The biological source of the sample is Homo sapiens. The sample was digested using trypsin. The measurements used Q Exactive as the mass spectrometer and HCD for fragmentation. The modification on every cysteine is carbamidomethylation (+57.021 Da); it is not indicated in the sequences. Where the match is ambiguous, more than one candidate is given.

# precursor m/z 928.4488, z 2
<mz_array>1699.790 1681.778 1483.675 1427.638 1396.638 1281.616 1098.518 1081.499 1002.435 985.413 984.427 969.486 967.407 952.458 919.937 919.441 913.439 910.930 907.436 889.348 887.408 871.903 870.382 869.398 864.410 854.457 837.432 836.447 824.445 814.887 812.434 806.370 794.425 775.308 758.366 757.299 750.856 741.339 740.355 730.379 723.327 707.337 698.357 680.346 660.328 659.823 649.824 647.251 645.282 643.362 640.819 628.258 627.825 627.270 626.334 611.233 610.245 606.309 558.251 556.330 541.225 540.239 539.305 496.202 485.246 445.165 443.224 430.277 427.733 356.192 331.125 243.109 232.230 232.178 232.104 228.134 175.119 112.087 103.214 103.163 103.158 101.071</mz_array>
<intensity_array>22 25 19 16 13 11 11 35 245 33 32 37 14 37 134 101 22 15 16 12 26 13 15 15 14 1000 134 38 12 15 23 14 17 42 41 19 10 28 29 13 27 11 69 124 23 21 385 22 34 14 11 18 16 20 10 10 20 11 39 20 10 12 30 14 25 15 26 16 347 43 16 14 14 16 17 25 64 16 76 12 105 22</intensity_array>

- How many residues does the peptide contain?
  Residue count: 17.

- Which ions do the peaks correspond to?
  m/z 101.071: immonium Q
m/z 112.087: immonium R-NH3
m/z 175.119: y1
m/z 228.134: b2
m/z 243.109: internal-NQ
m/z 331.125: internal-QSD
m/z 356.192: b3
m/z 427.733: y8^2
m/z 443.224: b4
m/z 445.165: internal-NQSD
m/z 485.246: y9^2
m/z 539.305: y5-NH3
m/z 540.239: b5-H2O
m/z 541.225: b5-NH3
m/z 556.330: y5
m/z 558.251: b5
m/z 606.309: y11^2
m/z 626.334: y6-NH3
m/z 627.270: b6-H2O
m/z 628.258: b6-NH3
m/z 640.819: y12-H2O^2
m/z 643.362: y6
m/z 645.282: b6
m/z 649.824: y12^2
m/z 707.337: y13^2
m/z 740.355: b7-H2O
m/z 741.339: b7-NH3
m/z 750.856: y14^2
m/z 758.366: b7
m/z 806.370: y15-NH3^2
m/z 814.887: y15^2
m/z 836.447: y8-H2O
m/z 837.432: y8-NH3
m/z 854.457: y8
m/z 869.398: b8-H2O
m/z 870.382: b8-NH3
m/z 871.903: y16^2
m/z 887.408: b8
m/z 919.441: precursor-H2O^2
m/z 919.937: precursor-NH3^2
m/z 952.458: y9-NH3
m/z 969.486: y9
m/z 984.427: b9-H2O
m/z 985.413: b9-NH3
m/z 1002.435: b9
m/z 1098.518: y10
m/z 1281.616: y12-NH3
m/z 1396.638: y13-NH3
m/z 1483.675: y14-NH3
m/z 1681.778: b16

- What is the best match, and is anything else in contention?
  LNQSDSIEDPNSPAGRR - high

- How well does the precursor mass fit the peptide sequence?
  Computed m/z 928.4483, giving +0.6 ppm error.